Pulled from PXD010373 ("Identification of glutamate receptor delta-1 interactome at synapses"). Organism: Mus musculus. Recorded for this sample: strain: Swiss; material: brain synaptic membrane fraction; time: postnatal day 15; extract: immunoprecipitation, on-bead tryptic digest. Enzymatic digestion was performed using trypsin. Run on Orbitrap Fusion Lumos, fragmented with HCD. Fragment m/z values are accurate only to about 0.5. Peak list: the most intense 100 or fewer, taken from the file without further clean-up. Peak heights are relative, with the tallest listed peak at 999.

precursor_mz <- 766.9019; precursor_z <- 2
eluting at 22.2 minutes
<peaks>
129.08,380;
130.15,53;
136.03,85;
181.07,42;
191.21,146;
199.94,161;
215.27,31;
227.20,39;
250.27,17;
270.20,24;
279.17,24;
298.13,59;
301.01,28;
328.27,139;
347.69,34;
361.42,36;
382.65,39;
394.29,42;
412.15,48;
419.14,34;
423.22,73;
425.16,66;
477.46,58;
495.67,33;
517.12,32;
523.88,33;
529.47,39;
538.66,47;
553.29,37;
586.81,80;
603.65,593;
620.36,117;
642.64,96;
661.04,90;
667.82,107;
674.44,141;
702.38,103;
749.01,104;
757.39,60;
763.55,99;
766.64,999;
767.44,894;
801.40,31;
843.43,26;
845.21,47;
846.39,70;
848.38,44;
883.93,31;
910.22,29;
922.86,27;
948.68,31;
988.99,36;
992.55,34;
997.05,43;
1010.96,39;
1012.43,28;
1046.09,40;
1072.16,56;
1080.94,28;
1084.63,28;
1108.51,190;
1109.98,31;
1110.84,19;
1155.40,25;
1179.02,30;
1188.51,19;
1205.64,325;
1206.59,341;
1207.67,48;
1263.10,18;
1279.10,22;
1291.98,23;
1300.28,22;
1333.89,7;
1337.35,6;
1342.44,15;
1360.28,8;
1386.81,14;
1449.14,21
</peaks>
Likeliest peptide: AKKPPGESDFDTIK (prob. 99%)
Mods: none | Elemental formula: C68H109N17O23 | Monoisotopic mass: 1531.7882 Da | Share of listed intensity explained: 30% | Cleavages seen: 5 of 13 | Protein: Microtubule-associated serine/threonine-protein kinase 1 (Mast1, Q9R1L5) | Residues: 367-380 | Taxon: Mus musculus | Order taken from the database: A1-K2, P5-D11, T12-I13
Ions assigned: 129.08: y1-H2O, 199.94: b2, 328.27: b3, 361.42: y3, 425.16: b4, 586.81: b11++, 603.65: y11++, 667.82: y12++, 1108.51: y10, 1155.40: b11-NH3, 1188.51: y11-NH3, 1205.64: y11, 1386.81: b13